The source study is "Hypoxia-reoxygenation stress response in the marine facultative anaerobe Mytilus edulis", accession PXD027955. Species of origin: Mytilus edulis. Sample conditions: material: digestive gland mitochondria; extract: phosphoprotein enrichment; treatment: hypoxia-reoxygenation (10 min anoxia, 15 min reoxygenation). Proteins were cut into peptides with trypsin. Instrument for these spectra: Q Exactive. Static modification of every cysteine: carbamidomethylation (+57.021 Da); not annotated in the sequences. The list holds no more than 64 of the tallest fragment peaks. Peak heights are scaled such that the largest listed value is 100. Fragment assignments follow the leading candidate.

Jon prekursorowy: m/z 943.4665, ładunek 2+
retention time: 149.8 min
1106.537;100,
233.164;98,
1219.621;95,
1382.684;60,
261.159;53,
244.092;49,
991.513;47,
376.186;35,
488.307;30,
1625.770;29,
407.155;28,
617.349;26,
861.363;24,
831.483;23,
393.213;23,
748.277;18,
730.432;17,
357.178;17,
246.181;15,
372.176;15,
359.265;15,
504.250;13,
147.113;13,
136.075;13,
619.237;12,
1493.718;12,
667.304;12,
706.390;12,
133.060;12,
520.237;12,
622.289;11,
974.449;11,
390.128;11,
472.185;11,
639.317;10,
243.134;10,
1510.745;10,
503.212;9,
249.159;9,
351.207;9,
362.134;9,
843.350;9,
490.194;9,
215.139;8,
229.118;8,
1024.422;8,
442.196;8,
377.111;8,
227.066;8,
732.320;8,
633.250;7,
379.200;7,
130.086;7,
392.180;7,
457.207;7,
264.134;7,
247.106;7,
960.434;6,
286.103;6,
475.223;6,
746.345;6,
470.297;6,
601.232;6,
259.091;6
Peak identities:
| m/z | ion |
|---|---|
| 1106.54 | y9 |
| 233.16 | a2 |
| 1219.62 | y10 |
| 1382.68 | y11 |
| 261.16 | b2 |
| 244.09 | int. DQ |
| 991.51 | y8 |
| 376.19 | b3 |
| 488.31 | y4 |
| 1625.77 | y13 |
| 407.16 | int. DQY |
| 617.35 | y5 |
| 831.48 | y7 |
| 730.43 | y6 |
| 357.18 | int. LDQ |
| 246.18 | y2 |
| 372.18 | int. LEE |
| 359.27 | y3 |
| 504.25 | b4 |
| 147.11 | y1 |
| 136.08 | Imm-Y |
| 1493.72 | y12-NH3 |
| 667.30 | b5 |
| 520.24 | int. LDQY |
| 243.13 | int. LE |
| 1510.75 | y12 |
| 490.19 | int. LDCT |
| 215.14 | int. TL |
| 229.12 | int. LD |
| 377.11 | int. DCT |
| 130.09 | y1-NH3 |
| 392.18 | int. YLD |
| 470.30 | y4-H2O |
| 259.09 | int. EE |
Interpretation: FLDQYLDCTLEELVK, 99%
Theoretical neutral mass: 1884.9179 Da; Precursor mass error: +0.3 ppm; Share of listed intensity explained: 75%; Backbone bonds with an ion: 13 of 14; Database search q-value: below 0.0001